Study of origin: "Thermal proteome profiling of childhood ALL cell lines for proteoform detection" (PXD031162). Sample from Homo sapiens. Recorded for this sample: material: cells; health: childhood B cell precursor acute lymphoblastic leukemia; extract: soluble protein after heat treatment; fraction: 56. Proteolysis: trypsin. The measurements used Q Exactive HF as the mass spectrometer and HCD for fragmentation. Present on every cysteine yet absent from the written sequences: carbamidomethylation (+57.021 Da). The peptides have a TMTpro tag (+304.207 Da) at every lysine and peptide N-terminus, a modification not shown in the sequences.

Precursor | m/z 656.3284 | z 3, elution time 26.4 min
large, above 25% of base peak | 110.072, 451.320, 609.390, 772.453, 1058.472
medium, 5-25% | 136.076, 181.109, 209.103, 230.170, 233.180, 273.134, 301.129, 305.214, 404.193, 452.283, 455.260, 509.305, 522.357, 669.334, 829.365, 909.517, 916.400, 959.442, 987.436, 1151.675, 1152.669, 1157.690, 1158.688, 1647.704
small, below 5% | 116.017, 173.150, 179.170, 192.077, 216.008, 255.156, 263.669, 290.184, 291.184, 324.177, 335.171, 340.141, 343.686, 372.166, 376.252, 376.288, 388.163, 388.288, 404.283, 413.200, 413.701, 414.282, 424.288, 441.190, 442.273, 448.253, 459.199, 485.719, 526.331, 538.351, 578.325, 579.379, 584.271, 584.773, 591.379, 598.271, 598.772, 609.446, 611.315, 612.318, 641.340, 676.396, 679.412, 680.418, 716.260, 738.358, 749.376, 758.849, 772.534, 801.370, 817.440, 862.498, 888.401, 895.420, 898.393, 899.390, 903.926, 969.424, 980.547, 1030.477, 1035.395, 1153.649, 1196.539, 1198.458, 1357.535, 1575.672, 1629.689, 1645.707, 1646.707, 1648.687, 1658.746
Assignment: FGCCSAAHYSAK
Probability correct: 99%
PTMs: only the fixed ones
From protein: Diacylglycerol lipase-beta (DAGLB, Q8NCG7)
Location: 608-619
Peaks accounted for: 110.072 is immonium H; 136.076 is immonium Y; 181.109 is int AH-CO; 209.103 is int AH; 273.134 is int HY-CO; 301.129 is int HY; 305.214 is whole tag; 372.166 is int AHY; 388.163 is int HYS; 424.288 is a1; 451.320 is y1; 452.283 is b1; 455.260 is y5²⁺; 459.199 is int AHYS; 509.305 is b2; 522.357 is y2; 591.379 is y3-H2O; 598.271 is b8²⁺; 598.772 is b8²⁺+i; 609.390 is y3; 641.340 is a3; 669.334 is b3; 772.453 is y4; 801.370 is a4; 829.365 is b4; 888.401 is a5; 898.393 is b5-H2O; 909.517 is y5; 916.400 is b5; 959.442 is a6; 969.424 is b6-H2O; 980.547 is y6; 987.436 is b6; 1030.477 is a7; 1058.472 is b7